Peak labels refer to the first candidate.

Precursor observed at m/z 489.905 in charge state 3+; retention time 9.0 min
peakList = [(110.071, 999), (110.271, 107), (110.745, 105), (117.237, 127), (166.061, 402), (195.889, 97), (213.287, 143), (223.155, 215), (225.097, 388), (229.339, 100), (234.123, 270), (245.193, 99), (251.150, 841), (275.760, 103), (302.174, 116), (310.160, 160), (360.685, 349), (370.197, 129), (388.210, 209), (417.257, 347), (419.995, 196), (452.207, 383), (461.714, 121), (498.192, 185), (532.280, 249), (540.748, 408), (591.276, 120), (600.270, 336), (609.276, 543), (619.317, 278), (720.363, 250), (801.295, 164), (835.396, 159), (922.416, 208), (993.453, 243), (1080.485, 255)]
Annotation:
mz,ion
417.257,y3
532.280,y4
619.317,y5
310.160,y5^2+
720.363,y6
360.685,y6^2+
835.396,y7
922.416,y8
461.714,y8^2+
993.453,y9
1080.485,y10
540.748,y10^2+
609.276,y11^2+
452.207,y12^3+
251.150,b2
388.210,b3
600.270,y11-H2O^2+
370.197,b3-H2O
223.155,a2
225.097,internal-HS
110.071,immonium H
Best match: LHHSASDTSDKNR (99%)
PTMs: none | Elemental formula: C58H94N22O23 | Calculated mass: 1466.6862 Da | Intensity explained: 75% | Cleavages seen: 10 of 12 | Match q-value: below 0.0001 | From protein: Rho GTPase-activating protein 15 (Arhgap15, Q811M1) | Taxon: Mus musculus | Residues whose order the peaks leave open: K11-R13

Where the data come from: Organism(s): Mus musculus. Recorded for this sample: genotype: wild type; material: spleen; extract: integral membrane fraction (carbonate-extracted); time: adult. Enzyme: trypsin.